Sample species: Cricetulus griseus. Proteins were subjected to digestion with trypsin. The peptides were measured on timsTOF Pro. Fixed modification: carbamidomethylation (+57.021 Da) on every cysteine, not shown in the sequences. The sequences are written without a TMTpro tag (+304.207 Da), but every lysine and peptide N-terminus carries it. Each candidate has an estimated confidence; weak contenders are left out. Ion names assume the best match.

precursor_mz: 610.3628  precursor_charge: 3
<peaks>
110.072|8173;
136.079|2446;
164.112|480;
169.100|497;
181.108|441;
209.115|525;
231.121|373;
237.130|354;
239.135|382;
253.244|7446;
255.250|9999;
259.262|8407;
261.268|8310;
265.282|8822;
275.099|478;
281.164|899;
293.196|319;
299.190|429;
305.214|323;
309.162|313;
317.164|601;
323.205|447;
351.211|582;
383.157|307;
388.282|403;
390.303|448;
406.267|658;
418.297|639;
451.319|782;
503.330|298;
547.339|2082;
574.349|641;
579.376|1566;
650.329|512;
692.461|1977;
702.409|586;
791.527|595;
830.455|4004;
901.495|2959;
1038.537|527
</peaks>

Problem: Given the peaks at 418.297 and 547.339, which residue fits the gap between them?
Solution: Between the peaks lies a gap of 129.042, matching glutamate (E), for which the residue mass is 129.043.

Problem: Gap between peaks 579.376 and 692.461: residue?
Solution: The spacing comes out at 113.085. That corresponds to leucine or isoleucine (L/I), residue mass 113.084.

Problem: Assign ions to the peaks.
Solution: y1 +K 451.32, y2 +Q 579.38, y3 +L 692.46, y4 +V 791.53, b1 +I 418.30, b2 +E 547.34, b5 +PAD 830.46, b6 +A 901.50, a1 390.30, Imm-H 110.07, tag ion 305.21

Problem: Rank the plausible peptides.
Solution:
* IEPADAHVLQK | 0.99

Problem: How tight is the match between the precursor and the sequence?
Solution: m/z (calc) = 610.3641; error = -2.1 ppm.

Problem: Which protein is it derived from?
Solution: N-alpha-acetyltransferase 50 (I79_003540, G3H065), residues 189 to 199 (other genes whose proteins hold it: 1).